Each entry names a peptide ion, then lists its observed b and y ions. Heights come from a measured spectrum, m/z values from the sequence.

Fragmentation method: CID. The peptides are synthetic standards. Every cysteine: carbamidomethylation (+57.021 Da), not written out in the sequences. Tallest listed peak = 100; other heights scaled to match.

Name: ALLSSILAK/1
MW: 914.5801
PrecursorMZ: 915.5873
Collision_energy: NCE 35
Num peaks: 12
298.213 18 b3
331.234 46 y3
385.245 20 b4
444.318 40 y4
472.277 37 b5
531.350 30 y5
585.361 100 b6
618.382 49 y6
698.445 53 b7
731.466 42 y7
769.482 33 b8
844.550 3 y8

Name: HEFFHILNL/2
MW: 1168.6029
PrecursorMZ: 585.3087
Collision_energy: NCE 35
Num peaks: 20
246.145 30 y2
267.109 21 b2
281.126 1 b4^2
349.656 59 b5^2
359.229 19 y3
406.198 100 b6^2
414.177 6 b3
452.258 1 y7^2
462.740 88 b7^2
472.313 10 y4
516.779 1 y8^2
561.246 16 b4
609.372 10 y5
698.305 58 b5
756.440 7 y6
811.389 78 b6
903.509 31 y7
924.473 72 b7
1032.551 14 y8
1038.516 3 b8

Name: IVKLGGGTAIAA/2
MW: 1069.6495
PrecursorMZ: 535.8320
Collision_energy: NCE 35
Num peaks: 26
161.092 13 y2
213.160 24 b2
274.176 6 y3
313.205 1 b7^2
341.255 16 b3
345.213 3 y4
399.248 17 b9^2
429.756 3 y10^2
446.261 3 y5
454.339 35 b4
455.790 45 b10^2
479.290 12 y11^2
491.308 98 b11^2
503.282 6 y6
511.360 14 b5
560.304 8 y7
568.382 6 b6
617.325 41 y8
625.403 4 b7
726.451 8 b8
730.409 53 y9
797.488 34 b9
858.504 100 y10
910.572 77 b10
957.573 4 y11
981.609 3 b11

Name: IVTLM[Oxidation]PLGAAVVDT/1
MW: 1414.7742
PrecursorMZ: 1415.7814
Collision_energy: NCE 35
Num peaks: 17
574.327 4 b5
575.304 1 y6
632.325 1 y7
671.380 3 b6
745.409 1 y8
784.464 14 b7
841.485 6 b8
842.462 69 y9
912.522 20 b9
983.559 33 b10
989.497 14 y10
1082.628 70 b11
1102.581 9 y11
1181.696 72 b12
1203.629 23 y12
1296.723 100 b13
1302.697 8 y13

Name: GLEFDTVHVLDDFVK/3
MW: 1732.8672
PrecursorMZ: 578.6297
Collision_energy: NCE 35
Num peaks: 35
171.113 3 b2
197.128 1 y3^2
246.181 1 y2
254.642 1 y4^2
300.155 3 b3
312.155 1 y5^2
393.250 1 y3
418.232 1 y7^2
447.224 2 b4
450.217 1 b8^2
486.761 2 y8^2
499.751 1 b9^2
508.277 1 y4
536.295 4 y9^2
556.293 2 b10^2
562.251 2 b5
586.819 4 y10^2
613.806 1 b11^2
623.304 2 y5
644.333 11 y11^2
663.298 1 b6
671.320 1 b12^2
717.867 52 y12^2
736.388 2 y6
762.367 1 b7
782.388 100 y13^2
794.388 1 b14^2
835.456 1 y7
838.930 1 y14^2
899.426 1 b8
972.515 1 y8
998.494 1 b9
1071.583 1 y9
1172.631 1 y10
1287.658 1 y11

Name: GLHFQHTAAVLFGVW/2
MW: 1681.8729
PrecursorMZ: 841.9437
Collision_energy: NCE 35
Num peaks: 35
304.166 4 y2
308.172 1 b3
361.187 2 y3
411.206 1 b7^2
446.725 1 b8^2
455.240 1 b4
482.243 3 b9^2
508.255 5 y4
531.778 12 b10^2
583.299 2 b5
588.320 19 b11^2
621.340 10 y5
661.854 21 b12^2
690.365 66 b13^2
720.358 4 b6
720.408 4 y6
739.899 100 b14^2
756.891 2 y13^2
791.445 3 y7
813.433 31 y14^2
821.405 3 b7
862.482 1 y8
892.442 4 b8
963.480 7 b9
963.530 7 y9
1062.548 33 b10
1100.589 1 y10
1175.632 17 b11
1228.647 1 y11
1322.700 6 b12
1375.716 1 y12
1379.722 4 b13
1478.790 1 b14
1512.775 1 y13
1625.859 1 y14

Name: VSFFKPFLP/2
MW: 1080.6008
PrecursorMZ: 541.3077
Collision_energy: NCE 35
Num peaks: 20
187.108 2 b2
229.155 1 y2
301.189 1 y5^2
305.173 1 b5^2
334.176 1 b3
376.223 1 y3
427.234 1 b7^2
448.257 11 y7^2
473.276 2 y4
481.245 6 b4
483.776 11 b8^2
491.773 1 y8^2
601.371 4 y5
609.340 2 b5
706.392 1 b6
748.439 8 y6
853.461 4 b7
895.508 13 y7
966.545 100 b8
982.540 1 y8

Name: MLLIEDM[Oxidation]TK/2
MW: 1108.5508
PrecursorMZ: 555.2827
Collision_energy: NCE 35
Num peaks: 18
245.132 46 b2
248.160 1 y2
320.136 1 y5^2
358.216 45 b3
376.678 1 y6^2
395.196 5 y3
433.220 18 y7^2
471.300 18 b4
489.762 5 y8^2
510.223 16 y4
600.343 5 b5
639.265 68 y5
715.370 2 b6
752.349 73 y6
862.405 1 b7
865.434 100 y7
963.453 2 b8
978.518 6 y8

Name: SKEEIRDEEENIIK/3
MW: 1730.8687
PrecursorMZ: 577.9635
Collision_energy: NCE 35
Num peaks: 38
216.134 6 b2
244.166 1 y4^2
260.197 1 y2
294.155 1 b5^2
345.177 2 b3
372.206 1 b6^2
373.208 1 y6^2
373.281 1 y3
429.719 2 b7^2
437.729 1 y7^2
474.219 3 b4
487.324 2 y4
494.241 1 b8^2
495.243 1 y8^2
558.762 1 b9^2
573.293 1 y9^2
587.304 1 b5
616.366 2 y5
623.283 1 b10^2
629.836 20 y10^2
680.305 8 b11^2
694.357 18 y11^2
736.847 13 b12^2
743.405 1 b6
745.409 2 y6
758.878 100 y12^2
793.389 6 b13^2
822.926 1 y13^2
858.432 1 b7
874.452 1 y7
987.474 1 b8
989.479 1 y8
1116.517 1 b9
1145.580 1 y9
1245.559 1 b10
1258.664 1 y10
1387.706 1 y11
1472.686 1 b12

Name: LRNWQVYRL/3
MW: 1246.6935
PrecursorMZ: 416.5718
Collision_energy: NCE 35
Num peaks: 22
132.102 4 y1
226.137 3 y3^2
270.192 6 b2
275.671 10 y4^2
285.661 21 b4^2
288.203 8 y2
339.700 6 y5^2
349.690 53 b5^2
384.235 8 b3
399.224 35 b6^2
432.740 2 y6^2
451.266 82 y3
489.761 2 y7^2
550.335 100 y4
558.807 9 b8^2
567.812 5 y8^2
570.315 15 b4
678.393 8 y5
698.373 8 b5
797.442 1 b6
864.473 1 y6
1116.606 1 b8

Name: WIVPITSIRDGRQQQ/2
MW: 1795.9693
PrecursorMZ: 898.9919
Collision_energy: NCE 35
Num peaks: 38
275.135 1 y2
300.171 13 b2
399.239 5 b3
403.194 1 y3
444.226 1 y7^2
496.292 1 b4
500.768 1 y8^2
544.284 1 y9^2
559.295 2 y4
591.338 1 b10^2
594.808 3 y10^2
609.376 2 b5
616.316 81 y5
651.350 2 y11^2
697.899 11 b12^2
699.876 52 y12^2
710.424 1 b6
731.343 17 y6
749.410 23 y13^2
761.928 8 b13^2
797.456 2 b7
805.952 9 y14^2
825.957 57 b14^2
887.444 2 y7
910.540 1 b8
1000.528 1 y8
1066.641 10 b9
1087.560 2 y9
1181.668 100 b10
1188.608 1 y10
1238.689 2 b11
1301.692 1 y11
1394.790 3 b12
1398.745 7 y12
1497.813 1 y13
1522.849 1 b13
1610.897 1 y14
1650.907 1 b14

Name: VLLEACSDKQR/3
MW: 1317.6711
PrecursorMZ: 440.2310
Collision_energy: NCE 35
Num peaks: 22
175.119 1 y1
213.160 14 b2
216.140 1 y3^2
303.178 1 y2
317.169 1 y5^2
326.244 2 b3
397.185 3 y6^2
431.272 3 y3
432.703 4 y7^2
455.286 1 b4
497.225 14 y8^2
508.758 1 b9^2
526.324 1 b5
553.767 100 y9^2
572.787 1 b10^2
610.309 14 y10^2
633.331 1 y5
686.354 1 b6
793.362 1 y6
864.399 1 y7
888.413 1 b8
993.442 1 y8

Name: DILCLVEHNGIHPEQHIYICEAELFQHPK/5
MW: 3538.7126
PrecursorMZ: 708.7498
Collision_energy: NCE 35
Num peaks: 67
229.118 11 b2
244.166 7 y2
257.150 1 y6^3
300.164 1 y7^3
328.679 5 y5^2
342.202 3 b3
381.224 5 y3
385.221 4 y6^2
420.201 1 y10^3
449.743 2 y7^2
457.896 1 y11^3
485.261 3 y8^2
500.254 1 b13^3
502.233 3 b4
509.283 19 y4
512.250 1 y12^3
543.268 3 b14^3
549.783 6 y9^2
549.945 6 y13^3
576.279 3 b10^2
595.631 3 y14^3
615.317 4 b5
629.798 6 y10^2
631.641 19 b16^3
632.821 21 b11^2
638.317 11 y15^3
656.352 37 y5
681.332 11 y16^3
686.340 14 y11^2
701.351 17 b12^2
714.385 3 b6
759.369 16 y18^3
761.384 5 b19^3
767.872 39 y12^2
769.436 23 y6
797.063 8 y19^3
814.398 8 b14^2
824.414 34 y13^2
843.428 3 b7
854.085 3 y21^3
878.428 11 b15^2
881.421 44 b22^3
892.943 4 y14^2
898.478 10 y7
899.771 13 y22^3
924.435 100 b23^3
942.785 6 y23^3
946.957 23 b16^2
969.515 2 y8
975.808 8 y24^3
980.487 3 b8
1003.499 6 b17^2
1011.153 1 b25^3
1021.494 1 y16^2
1053.839 2 b26^3
1066.846 1 y26^3
1085.031 3 b18^2
1094.530 1 b9
1098.558 1 y9
1104.541 1 y27^3
1141.573 3 b19^2
1142.236 2 y28^3
1151.551 2 b10
1258.589 1 y10
1264.635 2 b11
1371.673 1 y11
1401.694 1 b12

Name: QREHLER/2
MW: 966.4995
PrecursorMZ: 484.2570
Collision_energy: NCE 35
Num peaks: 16
175.119 89 y1
276.138 6 b4^2
285.167 12 b2
304.162 9 y2
332.680 11 b5^2
342.177 6 y5^2
397.201 23 b6^2
414.210 27 b3
417.246 18 y3
420.228 22 y6^2
551.268 9 b4
554.305 52 y4
664.353 17 b5
683.347 43 y5
793.395 100 b6
839.448 10 y6